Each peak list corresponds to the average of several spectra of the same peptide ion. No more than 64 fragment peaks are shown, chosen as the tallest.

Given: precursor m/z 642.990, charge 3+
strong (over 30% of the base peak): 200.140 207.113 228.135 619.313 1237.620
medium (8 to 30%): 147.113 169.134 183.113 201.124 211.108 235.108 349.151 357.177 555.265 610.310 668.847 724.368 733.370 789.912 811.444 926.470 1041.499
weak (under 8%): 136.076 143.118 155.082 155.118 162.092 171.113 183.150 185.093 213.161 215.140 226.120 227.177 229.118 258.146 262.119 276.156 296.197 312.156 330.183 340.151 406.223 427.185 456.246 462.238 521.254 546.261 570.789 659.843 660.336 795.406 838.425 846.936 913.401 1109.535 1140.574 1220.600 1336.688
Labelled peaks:
y1 147.113
y2 276.156
y6 811.444
y6++ 406.223
y7 926.470
y8 1041.499
y8++ 521.254
y9 1140.574
y9++ 570.789
y10 1237.620
y10++ 619.313
y11 1336.688
y11++ 668.847
y12++ 733.370
y13++ 789.912
y14++ 846.936
b2 235.108
b3 349.151
b4 462.238
y2-H2O 258.146
y10-NH3 1220.600
y10-H2O++ 610.310
y11-H2O++ 659.843
y11-NH3++ 660.336
y12-H2O++ 724.368
y14-NH3++ 838.425
a2 207.113
int(NL-CO) 200.140
int(EV-CO) 201.124
int(EV-H2O) 211.108
int(NL) 228.135
int(EV) 229.118
int(FN) 262.119
int(VPV) 296.197
int(PVD) 312.156
int(NLE) 357.177
int(PVDD) 427.185
int(NLEV) 456.246
Ranking:
- SFNLEVPVDDHERIEK (confident, 99%)
Modifications: none
Formula: C84H131N23O29
Bonds covered: 11 of 15
From protein: Phosphate acetyltransferase (pta, P0A9M8)
Location: 345-360
Stretches of unproven order: S1-F2, H11-I14

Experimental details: Source organism: Escherichia coli. Fragmentation type: HCD.